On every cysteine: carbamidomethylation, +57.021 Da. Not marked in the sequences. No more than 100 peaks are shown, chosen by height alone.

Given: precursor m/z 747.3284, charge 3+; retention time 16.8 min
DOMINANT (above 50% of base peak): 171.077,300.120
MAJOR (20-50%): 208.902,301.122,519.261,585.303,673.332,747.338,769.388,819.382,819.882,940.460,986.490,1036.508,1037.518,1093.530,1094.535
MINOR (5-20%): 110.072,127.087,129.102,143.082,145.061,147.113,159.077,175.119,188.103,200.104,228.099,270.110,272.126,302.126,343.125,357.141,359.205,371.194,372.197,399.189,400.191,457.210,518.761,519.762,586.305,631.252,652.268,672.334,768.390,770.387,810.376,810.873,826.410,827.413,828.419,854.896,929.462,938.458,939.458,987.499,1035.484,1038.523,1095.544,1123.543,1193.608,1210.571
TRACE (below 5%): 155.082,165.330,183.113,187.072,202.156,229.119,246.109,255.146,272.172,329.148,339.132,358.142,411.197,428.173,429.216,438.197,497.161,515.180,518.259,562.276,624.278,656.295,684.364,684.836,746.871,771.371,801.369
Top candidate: SGTDGNAPGDSASHGTGSVPESPR
P(correct): 0.99
Modified residues: none
Formula: C88H138N30O39
Precursor mass error: -4.6 ppm
Matched intensity: 27%
Bond coverage: 15 of 23
Neutral mass: 2238.963 Da
Order taken from the database: S1-G2, D4-N6, P8-D10, S11-A12, G17-S18, P20-E21
Marked peaks:
y1 +R	175.12
y2 +P	272.17
y3 +S	359.21
y5 +PE	585.30
y6 +V	684.36
y8 +GS	828.42
y9 +T	929.46
y10 +G	986.49
y11 +H	1123.54
y11++	562.28
y12 +S	1210.57
y14++ +SA	684.84
y17++ +PGD	819.38
y18++ +A	854.90
b2 +SG	145.06
b3 +T	246.11
y2-NH3	255.15
y17-H2O++	810.38
b3-H2O	228.10
b4-H2O	343.13
b6-NH3	515.18
internal PGD	270.11
internal PGDS	357.14
H immonium	110.07
internal PGDS isotope	358.14
y5 isotope	586.31
y17-H2O++ isotope	810.87
y17++ isotope	819.88
y10 isotope	987.50

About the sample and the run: In terms of species, the sample is from Felis catus. Sample details: material: brain tissue; health: healthy. Digestion protease: trypsin. Acquired on Q Exactive HF with HCD.